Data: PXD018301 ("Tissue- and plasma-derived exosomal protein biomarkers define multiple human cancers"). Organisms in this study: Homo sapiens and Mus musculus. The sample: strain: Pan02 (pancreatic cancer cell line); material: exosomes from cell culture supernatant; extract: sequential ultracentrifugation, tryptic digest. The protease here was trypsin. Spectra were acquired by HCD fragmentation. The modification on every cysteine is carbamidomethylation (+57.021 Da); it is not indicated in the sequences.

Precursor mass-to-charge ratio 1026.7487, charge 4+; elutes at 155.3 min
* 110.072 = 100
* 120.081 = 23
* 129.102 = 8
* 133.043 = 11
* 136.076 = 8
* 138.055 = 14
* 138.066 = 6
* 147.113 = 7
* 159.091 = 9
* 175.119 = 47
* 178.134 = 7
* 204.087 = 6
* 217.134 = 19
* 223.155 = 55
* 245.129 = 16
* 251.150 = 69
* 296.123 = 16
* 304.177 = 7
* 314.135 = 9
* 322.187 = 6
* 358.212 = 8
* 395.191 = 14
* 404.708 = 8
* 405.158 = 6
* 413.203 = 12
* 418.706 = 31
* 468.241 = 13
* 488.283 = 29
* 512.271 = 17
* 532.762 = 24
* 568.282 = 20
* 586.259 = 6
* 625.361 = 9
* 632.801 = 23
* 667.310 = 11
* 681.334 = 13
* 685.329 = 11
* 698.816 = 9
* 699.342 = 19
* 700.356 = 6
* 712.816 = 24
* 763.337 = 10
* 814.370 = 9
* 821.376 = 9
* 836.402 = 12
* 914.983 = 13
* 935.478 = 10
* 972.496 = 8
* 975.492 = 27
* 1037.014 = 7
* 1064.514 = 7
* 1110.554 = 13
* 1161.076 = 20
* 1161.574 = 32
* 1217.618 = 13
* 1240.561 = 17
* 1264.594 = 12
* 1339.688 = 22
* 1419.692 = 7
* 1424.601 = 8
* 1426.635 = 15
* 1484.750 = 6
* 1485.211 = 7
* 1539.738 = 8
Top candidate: HLAEYTHVEAECPFLTFDDLLNRLEDLVCDVVDR
Certainty: low, 60%
Alternative assignments: anything else (low, 40%)
Labelled peaks:
110.07,Imm-H
251.15,b(2)
223.16,a(2)
175.12,y(1)
488.28,y(4)
975.49,y(8)
120.08,Imm-F
914.98,y(15)²⁺
133.04,Imm-C(cam)
763.34,y(6)
358.21,int. PFL
136.08,Imm-Y
972.50,y(16)²⁺
304.18,b(3)-H2O
405.16,int. CPF
322.19,b(3)